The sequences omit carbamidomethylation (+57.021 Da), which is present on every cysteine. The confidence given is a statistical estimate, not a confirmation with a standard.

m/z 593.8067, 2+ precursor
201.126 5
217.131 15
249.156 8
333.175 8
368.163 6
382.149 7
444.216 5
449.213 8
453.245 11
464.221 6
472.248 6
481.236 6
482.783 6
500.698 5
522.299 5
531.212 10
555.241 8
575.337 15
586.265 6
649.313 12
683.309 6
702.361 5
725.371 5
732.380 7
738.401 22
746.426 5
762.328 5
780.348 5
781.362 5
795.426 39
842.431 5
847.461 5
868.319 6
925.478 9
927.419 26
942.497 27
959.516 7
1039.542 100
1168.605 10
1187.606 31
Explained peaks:
y5: 575.337
y6 +Y: 738.401
y7 +G: 795.426
y8 +F: 942.497
y9 +P: 1039.542
b4: 449.213
b6 +YI: 725.371
b8 +SD: 927.419
y8-NH3: 925.478
a2: 217.131
Sequence: FPFGYISDLK
Reliability: 99%
Alternatives: none
Mods: none
Elemental formula: C59H83N11O15
Calculated monoisotopic mass: 1185.6070 Da
Mass error: -6.9 ppm
Explained intensity: 55%
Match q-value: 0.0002
Observed mass: 1185.599 Da
Residues the ladder does not order: S7-D8, L9-K10

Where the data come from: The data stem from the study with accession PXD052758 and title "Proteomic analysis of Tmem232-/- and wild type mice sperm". The analysed material came from Mus musculus. Recorded for this sample: material: sperm from caudal epididymis; time: 8 weeks old; multiplexed genotypes: Tmem232 knockout and wild type. Cleaved with trypsin. Measurements were performed with timsTOF Pro as the instrument. Charge deconvolution was applied to those fragments whose charge was readable.